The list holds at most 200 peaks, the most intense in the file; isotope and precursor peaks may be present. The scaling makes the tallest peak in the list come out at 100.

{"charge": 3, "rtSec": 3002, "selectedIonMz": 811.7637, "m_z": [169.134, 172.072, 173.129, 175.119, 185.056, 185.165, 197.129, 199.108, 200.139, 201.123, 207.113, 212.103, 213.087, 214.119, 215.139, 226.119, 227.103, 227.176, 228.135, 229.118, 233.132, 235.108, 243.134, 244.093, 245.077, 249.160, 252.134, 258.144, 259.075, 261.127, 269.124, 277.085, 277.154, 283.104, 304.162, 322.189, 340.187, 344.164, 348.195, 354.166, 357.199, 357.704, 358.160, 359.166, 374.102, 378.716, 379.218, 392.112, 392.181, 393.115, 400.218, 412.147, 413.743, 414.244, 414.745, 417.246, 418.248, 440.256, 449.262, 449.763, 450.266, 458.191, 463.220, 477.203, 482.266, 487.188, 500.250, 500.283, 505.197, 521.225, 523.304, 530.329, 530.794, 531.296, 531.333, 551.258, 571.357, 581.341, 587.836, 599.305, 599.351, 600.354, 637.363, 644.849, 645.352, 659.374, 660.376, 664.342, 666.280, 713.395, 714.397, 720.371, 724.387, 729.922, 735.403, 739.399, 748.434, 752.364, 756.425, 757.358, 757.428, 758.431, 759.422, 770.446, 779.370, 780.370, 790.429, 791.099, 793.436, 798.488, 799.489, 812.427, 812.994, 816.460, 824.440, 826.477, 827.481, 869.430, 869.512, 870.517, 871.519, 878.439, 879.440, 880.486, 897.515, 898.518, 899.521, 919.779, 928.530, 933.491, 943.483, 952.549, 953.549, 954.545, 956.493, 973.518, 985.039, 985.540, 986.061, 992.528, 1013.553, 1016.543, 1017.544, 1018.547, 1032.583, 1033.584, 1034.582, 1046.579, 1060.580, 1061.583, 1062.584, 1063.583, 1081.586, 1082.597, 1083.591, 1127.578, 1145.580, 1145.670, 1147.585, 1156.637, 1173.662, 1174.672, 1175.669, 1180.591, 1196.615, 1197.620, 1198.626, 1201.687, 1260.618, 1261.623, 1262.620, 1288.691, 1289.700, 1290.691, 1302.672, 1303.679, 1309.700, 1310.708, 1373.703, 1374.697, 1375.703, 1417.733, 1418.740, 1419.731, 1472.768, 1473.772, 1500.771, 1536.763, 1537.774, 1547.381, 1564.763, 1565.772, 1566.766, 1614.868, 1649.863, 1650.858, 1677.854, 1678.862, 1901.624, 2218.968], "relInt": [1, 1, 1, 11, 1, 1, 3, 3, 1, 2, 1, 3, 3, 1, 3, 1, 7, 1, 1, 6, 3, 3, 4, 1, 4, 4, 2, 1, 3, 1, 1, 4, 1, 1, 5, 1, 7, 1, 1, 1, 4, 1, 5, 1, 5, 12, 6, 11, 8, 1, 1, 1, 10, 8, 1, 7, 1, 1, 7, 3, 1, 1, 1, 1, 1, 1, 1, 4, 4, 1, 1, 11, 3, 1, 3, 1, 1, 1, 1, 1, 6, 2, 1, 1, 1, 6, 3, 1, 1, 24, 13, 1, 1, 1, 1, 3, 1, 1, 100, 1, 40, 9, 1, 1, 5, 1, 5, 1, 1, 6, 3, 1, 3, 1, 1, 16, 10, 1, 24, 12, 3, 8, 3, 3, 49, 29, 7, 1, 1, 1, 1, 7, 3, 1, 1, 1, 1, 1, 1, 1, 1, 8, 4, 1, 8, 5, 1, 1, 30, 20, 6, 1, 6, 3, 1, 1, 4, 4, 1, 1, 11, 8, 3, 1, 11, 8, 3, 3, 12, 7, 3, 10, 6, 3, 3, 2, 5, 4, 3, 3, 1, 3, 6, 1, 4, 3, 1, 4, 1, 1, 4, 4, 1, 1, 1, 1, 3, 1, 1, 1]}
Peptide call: RLETVNLAYLDEM(+15.99)IPELLER, probability 0.99
Calculated mass: 2432.2621 Da
Explained intensity: 89%
Backbone bonds with an ion: 16 of 19
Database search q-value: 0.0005
From protein: Large ribosomal subunit protein uL15 (rpl15, O26133)
Measured neutral mass: 2432.269 Da
Stretches of unproven order: R1-T4
Labelled peaks: 173.129 int. TV-28, 175.119 y(1), 199.108 int. PE-28, 200.139 int. NL-28, 201.123 int. TV, 207.113 int. AY-28, 214.119 int. VN, 215.139 int. LE-28, 227.103 int. PE, 227.176 int. LL, 228.135 int. NL, 229.118 int. LD, 233.132 int. M(+15.99)I-28, 235.108 int. AY, 243.134 int. LE, 245.077 int. DE, 249.160 int. YL-28, 259.075 int. EM(+15.99)-18, 261.127 int. M(+15.99)I, 277.085 int. EM(+15.99), 277.154 int. YL, 304.162 y(2), 340.187 int. IPE, 348.195 b(6)-18(2+), 357.199 b(6)(2+), 357.704 b(6)(2+) iso1, 358.160 int. LDE, 359.166 int. LDE iso1, 374.102 int. DEM(+15.99)-18, 378.716 y(6)(2+), 379.218 y(6)(2+) iso1, 392.112 int. DEM(+15.99), 392.181 int. YLD, 393.115 int. DEM(+15.99) iso1, 400.218 y(3)-17, 413.743 b(7)(2+), 414.244 b(7)(2+) iso1, 414.745 b(7)(2+) iso2, 417.246 y(3), 418.248 y(3) iso1, 440.256 b(8)-18(2+), 449.262 b(8)(2+), 449.763 b(8)(2+) iso1, 450.266 b(8)(2+) iso2, 463.220 int. AYLD, 500.283 b(4), 505.197 int. LDEM(+15.99), 521.225 int. YLDE, 530.329 y(4), 530.794 b(9)(2+), 531.296 b(9)(2+) iso1, 531.333 y(4) iso1, 571.357 a(5), 581.341 b(5)-18, 599.351 b(5), 600.354 b(5) iso1, 644.849 b(11)(2+), 645.352 b(11)(2+) iso1, 659.374 y(5), 660.376 y(5) iso1, 713.395 b(6), 714.397 b(6) iso1, 739.399 y(6)-17, 756.425 y(6), 757.428 y(6) iso1, 758.431 y(6) iso2, 790.429 precursor-64(3+), 798.488 a(7), 799.489 a(7) iso1, 826.477 b(7), 827.481 b(7) iso1, 869.512 y(7), 870.517 y(7) iso1, 871.519 y(7) iso2, 880.486 b(8)-17, 897.515 b(8), 898.518 b(8) iso1, 899.521 b(8) iso2, 952.549 y(8)-64, 953.549 y(8)-64 iso1, 954.545 y(8)-64 iso2, 1016.543 y(8), 1017.544 y(8) iso1, 1018.547 y(8) iso2, 1032.583 a(9), 1033.584 a(9) iso1, 1034.582 a(9) iso2, 1060.580 b(9), 1061.583 b(9) iso1, 1062.584 b(9) iso2, 1063.583 b(9) iso3, 1081.586 y(9)-64, 1082.597 y(9)-64 iso1, 1127.578 y(9)-18, 1145.580 y(9), 1145.670 a(10), 1156.637 b(10)-17, 1173.662 b(10), 1174.672 b(10) iso1, 1175.669 b(10) iso2, 1196.615 y(10)-64, 1197.620 y(10)-64 iso1, 1198.626 y(10)-64 iso2, 1260.618 y(10), 1261.623 y(10) iso1, 1262.620 y(10) iso2, 1288.691 b(11), 1289.700 b(11) iso1, 1309.700 y(11)-64, 1310.708 y(11)-64 iso1, 1373.703 y(11), 1374.697 y(11) iso1, 1375.703 y(11) iso2, 1417.733 b(12), 1472.768 y(12)-64, 1473.772 y(12)-64 iso1, 1500.771 b(13)-64, 1536.763 y(12), 1537.774 y(12) iso1, 1564.763 b(13), 1565.772 b(13) iso1, 1566.766 b(13) iso2, 1649.863 a(14), 1650.858 a(14) iso1, 1677.854 b(14), 1678.862 b(14) iso1

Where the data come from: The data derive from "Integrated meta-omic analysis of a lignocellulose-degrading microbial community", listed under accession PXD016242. Conditions of this sample: organism: SEM1b microbial consortium (Ruminiclostridium thermocellum, Coprothermobacter proteolyticus, Methanothermobacter thermautotrophicus and others); material: cells from culture; medium: spruce cellulose medium; time: 13 h. Proteolysis was carried out with trypsin. Spectra were recorded on Q Exactive using HCD fragmentation.